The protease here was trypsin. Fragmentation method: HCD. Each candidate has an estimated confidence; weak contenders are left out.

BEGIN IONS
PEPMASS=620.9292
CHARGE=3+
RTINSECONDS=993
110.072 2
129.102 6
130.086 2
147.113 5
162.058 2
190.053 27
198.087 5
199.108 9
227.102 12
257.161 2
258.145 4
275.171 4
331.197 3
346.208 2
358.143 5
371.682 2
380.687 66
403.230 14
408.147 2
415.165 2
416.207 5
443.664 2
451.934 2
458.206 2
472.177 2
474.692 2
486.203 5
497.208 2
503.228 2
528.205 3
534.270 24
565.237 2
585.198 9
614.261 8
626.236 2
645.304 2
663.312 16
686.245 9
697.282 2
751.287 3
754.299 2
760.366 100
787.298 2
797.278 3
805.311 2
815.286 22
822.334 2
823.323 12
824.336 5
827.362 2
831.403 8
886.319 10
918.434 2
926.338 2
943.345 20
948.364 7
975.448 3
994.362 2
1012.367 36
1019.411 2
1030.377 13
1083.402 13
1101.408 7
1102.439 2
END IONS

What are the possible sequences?
- [Acetyl]-M[Oxidation]EEHTEAGSAPEMGAQK [confident]

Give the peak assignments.
imm(H) 110.072 | y1-H2O 129.102 | y1-NH3 130.086 | y1 147.113 | a1 162.058 | b1 190.053 | int(PE-CO) 199.108 | int(PE) 227.102 | y2-H2O 257.161 | y2-NH3 258.145 | y2 275.171 | y3 346.208 | int(PEM) 358.143 | y7-H2O++ 371.682 | y7++ 380.687 | y4 403.230 | b6++ 408.147 | int(PEMG) 415.165 | y8++ 416.207 | b7++ 443.664 | b8++ 472.177 | int(PEMGA) 486.203 | y5 534.270 | b4 585.198 | int(PEMGAQ) 614.261 | y6-H2O 645.304 | y6 663.312 | b5 686.245 | b6-CH4SO 751.287 | y7 760.366 | b6-H2O 797.278 | b6 815.286 | y16-H2O++ 827.362 | y8 831.403 | b7 886.319 | y9 918.434 | b8 943.345 | y10 975.448 | b9-H2O 1012.367 | b9 1030.377 | b10-H2O 1083.402 | b10 1101.408

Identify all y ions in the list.
y1, y2, y3, y4, y5, y6, y7, y8, y9 and y10.

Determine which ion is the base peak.
The peak at m/z 760.366 is assigned to y7, which represents the last 7 residues (PEMGAQK), charge 1+.

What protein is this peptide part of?
Sodium/glucose cotransporter 2 (SLC5A2, P31639), residues 1 to 17.